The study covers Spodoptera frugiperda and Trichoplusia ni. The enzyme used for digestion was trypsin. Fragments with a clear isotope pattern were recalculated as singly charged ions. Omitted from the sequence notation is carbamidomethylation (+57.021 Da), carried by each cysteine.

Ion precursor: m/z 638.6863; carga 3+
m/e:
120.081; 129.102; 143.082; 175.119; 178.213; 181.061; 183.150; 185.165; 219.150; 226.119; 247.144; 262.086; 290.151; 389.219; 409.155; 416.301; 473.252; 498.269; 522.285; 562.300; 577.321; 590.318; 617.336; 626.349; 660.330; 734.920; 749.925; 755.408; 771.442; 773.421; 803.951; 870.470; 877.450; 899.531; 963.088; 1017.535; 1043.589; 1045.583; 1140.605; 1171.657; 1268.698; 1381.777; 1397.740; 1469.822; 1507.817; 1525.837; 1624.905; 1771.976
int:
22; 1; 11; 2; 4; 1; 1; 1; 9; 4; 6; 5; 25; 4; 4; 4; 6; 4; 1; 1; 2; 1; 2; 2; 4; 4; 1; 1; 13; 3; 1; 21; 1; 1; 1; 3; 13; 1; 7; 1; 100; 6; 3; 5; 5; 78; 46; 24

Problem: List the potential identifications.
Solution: (carb)-VFVGSLPQGSKPEELRK, fairly confident

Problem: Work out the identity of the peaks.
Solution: 1268.70 [y11], 1525.84 [y14], 1624.91 [y15], 290.15 [b2], 1771.98 [y16], 120.08 [immonium F], 771.44 [y6], 1043.59 [y9], 143.08 [b1], 219.15 [FV-CO internal], 247.14 [FV internal], 1381.78 [y12], 1507.82 [y14-H2O], 226.12 [PQ internal], 498.27 [PQGSK internal], 389.22 [b3], 416.30 [y3], 734.92 [y13²⁺], 626.35 [y11-NH3²⁺], 577.32 [y10-H2O²⁺], 129.10 [y1-H2O], 1171.66 [y10], 899.53 [y7], 803.95 [y15-H2O²⁺]

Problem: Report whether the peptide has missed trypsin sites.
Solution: Uncut after R16; total 1.